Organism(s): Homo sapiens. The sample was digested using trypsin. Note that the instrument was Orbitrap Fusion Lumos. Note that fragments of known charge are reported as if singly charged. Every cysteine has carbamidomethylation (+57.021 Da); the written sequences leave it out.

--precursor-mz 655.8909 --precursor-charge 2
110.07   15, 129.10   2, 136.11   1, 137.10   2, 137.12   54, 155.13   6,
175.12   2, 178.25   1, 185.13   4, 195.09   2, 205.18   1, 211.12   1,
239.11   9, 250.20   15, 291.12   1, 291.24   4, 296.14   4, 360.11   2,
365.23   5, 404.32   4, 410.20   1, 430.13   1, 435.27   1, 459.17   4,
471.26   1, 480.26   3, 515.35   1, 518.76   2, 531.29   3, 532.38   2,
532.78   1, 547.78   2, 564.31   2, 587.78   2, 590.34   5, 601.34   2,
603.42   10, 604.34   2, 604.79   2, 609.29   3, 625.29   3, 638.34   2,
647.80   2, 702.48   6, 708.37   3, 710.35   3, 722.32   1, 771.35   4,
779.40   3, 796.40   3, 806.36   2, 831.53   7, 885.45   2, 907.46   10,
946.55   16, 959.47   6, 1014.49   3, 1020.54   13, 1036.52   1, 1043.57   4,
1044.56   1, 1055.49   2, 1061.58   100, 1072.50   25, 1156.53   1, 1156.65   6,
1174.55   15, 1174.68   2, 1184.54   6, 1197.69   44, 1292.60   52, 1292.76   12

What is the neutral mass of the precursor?
(m/z − 1.00728) × 2 = 1309.767 Da.

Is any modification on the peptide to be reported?
Yes, this peptide carries a heavy SILAC label on K2, a heavy SILAC label on K10 and a heavy SILAC label on K11.

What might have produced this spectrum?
{"LK[+8.0142]DDEVAQLK[+8.0142]K[+8.0142]": "99%"}

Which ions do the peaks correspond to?
y1-H2O (137.12) | y1 (155.13) | b2 (250.20) | y2 (291.24) | DDE internal (360.11) | b3 (365.23) | y3 (404.32) | DDEV internal (459.17) | b4 (480.26) | y4-NH3 (515.35) | y9 2+ (531.29) | y4 (532.38) | y10-H2O 2+ (590.34) | y5 (603.42) | b5 (609.29) | y6 (702.48) | b6 (708.37) | b7 (779.40) | y7 (831.53) | b8 (907.46) | y8 (946.55) | b9 (1020.54) | y9-H2O (1043.57) | y9-NH3 (1044.56) | y9 (1061.58) | b10 (1156.65) | y10 (1197.69)